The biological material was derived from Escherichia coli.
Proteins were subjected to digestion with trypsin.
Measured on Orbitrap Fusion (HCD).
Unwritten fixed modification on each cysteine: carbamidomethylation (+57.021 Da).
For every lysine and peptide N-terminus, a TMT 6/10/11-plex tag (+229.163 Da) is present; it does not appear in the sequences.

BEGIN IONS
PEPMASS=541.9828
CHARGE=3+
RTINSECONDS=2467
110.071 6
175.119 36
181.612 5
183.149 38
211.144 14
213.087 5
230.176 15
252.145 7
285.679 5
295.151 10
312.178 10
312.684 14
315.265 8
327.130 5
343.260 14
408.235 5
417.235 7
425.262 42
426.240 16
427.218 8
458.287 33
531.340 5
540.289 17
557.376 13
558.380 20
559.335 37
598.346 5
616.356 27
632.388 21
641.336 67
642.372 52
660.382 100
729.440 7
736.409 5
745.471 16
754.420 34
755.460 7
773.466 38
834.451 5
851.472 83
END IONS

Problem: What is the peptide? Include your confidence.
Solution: IDTTLPLTDIHR (99%)

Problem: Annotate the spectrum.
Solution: 660.382 is b4, 851.472 is y7, 641.336 is y5, 642.372 is b4-H2O, 425.262 is y3, 773.466 is b5, 183.149 is int LP-CO, 175.119 is y1, 754.420 is y6, 540.289 is y4, 426.240 is y7^2+, 211.144 is int LP, 312.178 is y2, 295.151 is y2-NH3, 427.218 is int PLTD, 417.235 is y7-H2O^2+, 110.071 is imm H, 834.451 is y7-NH3, 408.235 is y3-NH3, 736.409 is y6-H2O

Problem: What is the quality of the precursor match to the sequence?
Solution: Calculation gives m/z 541.9804, hence an error of +4.4 ppm.

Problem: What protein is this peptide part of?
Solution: Adenosine deaminase (add, Q8X661), residues 2 to 13.

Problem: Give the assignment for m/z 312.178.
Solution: The ion y2 gives the peak at m/z 312.178; it corresponds to the last 2 residues (HR), charge 1+.

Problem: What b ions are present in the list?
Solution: b4 and b5.